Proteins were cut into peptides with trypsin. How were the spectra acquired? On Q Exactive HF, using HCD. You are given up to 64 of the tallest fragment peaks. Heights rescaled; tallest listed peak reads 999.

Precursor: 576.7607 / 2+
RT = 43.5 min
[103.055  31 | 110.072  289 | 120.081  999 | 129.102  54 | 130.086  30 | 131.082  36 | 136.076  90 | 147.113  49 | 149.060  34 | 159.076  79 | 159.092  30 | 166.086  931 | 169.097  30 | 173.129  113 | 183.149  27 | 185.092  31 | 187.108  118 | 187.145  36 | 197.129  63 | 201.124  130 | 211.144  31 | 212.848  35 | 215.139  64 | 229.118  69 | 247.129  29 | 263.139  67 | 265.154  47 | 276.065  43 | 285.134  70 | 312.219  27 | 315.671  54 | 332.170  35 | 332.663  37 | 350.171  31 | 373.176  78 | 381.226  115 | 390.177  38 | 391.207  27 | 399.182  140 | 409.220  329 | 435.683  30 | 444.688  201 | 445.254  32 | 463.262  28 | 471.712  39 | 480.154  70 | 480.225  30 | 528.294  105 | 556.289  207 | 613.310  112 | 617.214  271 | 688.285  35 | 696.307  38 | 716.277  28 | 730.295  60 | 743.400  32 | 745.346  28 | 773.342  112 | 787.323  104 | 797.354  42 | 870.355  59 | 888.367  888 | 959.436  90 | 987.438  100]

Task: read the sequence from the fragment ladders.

The 2+ precursor ion, m/z 576.7607, has neutral mass 1151.507 Da.

Starting from a proton (1.007), the b series reads from the N-terminus:
b2 159.076: +158.069 = a gap, perhaps A + S, or G + T
b4 409.220: +250.144 = a gap, perhaps H + L/I
b5 556.289: +147.069 = F
b6 613.310: +57.021 = G
b7 773.342: +160.032 = C(+57.02)
b8 888.367: +115.025 = D
b9 987.438: +99.071 = V
Subtracting water and the last b ion from MH+: 147.07 = F

Putting the steps together: {158.069}{250.144}FGC[+57.0215]DVF. This is not a full sequence.

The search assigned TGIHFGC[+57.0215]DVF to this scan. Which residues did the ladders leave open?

TG accounts for the 158.069 gap (calc. 158.069).
IH accounts for the 250.144 gap (calc. 250.143).
Total: 1151.507 Da calculated, 1151.507 Da from the precursor.

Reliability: near certain, 99%
Labelled peaks: 110.072 is Imm-H | 120.081 is Imm-F | 131.082 is a2 | 159.076 is b2 | 166.086 is y1 | 265.154 is y2 | 276.065 is internal C[+57.0215]D | 285.134 is internal HF | 381.226 is a4 | 391.207 is b4-H2O | 409.220 is b4 | 435.683 is b8-H2O^2+ | 444.688 is b8^2+ | 480.154 is internal FGC[+57.0215]D | 528.294 is a5 | 556.289 is b5 | 613.310 is b6 | 745.346 is a7 | 773.342 is b7 | 870.355 is b8-H2O | 888.367 is b8 | 959.436 is a9 | 987.438 is b9